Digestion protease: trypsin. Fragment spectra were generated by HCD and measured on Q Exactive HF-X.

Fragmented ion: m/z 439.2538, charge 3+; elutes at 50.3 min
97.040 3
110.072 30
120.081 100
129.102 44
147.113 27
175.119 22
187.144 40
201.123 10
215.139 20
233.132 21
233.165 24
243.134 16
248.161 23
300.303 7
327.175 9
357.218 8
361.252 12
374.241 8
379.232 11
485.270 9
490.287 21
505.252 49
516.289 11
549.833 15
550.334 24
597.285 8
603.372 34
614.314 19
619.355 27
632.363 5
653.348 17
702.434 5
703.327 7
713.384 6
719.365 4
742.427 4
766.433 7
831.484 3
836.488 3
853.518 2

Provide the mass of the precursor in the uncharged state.
1314.740 Da, which is the difference m/z − 1.00728 multiplied by 3.

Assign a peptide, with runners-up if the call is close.
KDLQEVIELTK
Certainty: very high

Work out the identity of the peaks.
147.11 y1, 248.16 y2, 490.29 y4, 603.37 y5, 702.43 y6, 831.48 y7, 357.22 b3, 485.27 b4, 614.31 b5, 713.38 b6, 129.10 y1-18, 597.29 b5-17

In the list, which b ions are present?
b3, b4, b5 and b6.